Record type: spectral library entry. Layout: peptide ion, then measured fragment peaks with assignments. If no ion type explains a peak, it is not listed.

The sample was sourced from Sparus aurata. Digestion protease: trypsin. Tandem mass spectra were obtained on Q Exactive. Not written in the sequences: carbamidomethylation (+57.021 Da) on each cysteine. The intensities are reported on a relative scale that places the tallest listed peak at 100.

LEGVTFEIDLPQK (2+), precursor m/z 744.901
120.081 52 immonium F
129.102 78 y1-H2O
187.071 22 internal-EG
201.122 20 internal-VT
215.139 66 a2
226.118 40 internal-PQ
243.133 56 b2
249.123 24 internal-TF
300.155 62 b3
372.223 100 y3
485.309 30 y4
600.335 19 y5
713.419 42 y6
842.453 26 y7
1090.575 33 y9
1246.660 30 y11
Probability: 99%

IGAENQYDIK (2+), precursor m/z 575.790
84.045 6 immonium E-H2O
84.081 11 immonium K-NH3
86.097 100 immonium L/I
129.103 19 y1-H2O
136.076 7 immonium Y
147.113 10 y1
171.112 18 b2
260.196 14 y2
538.286 6 y4
780.381 8 y6
1037.490 10 y9
Probability: 99%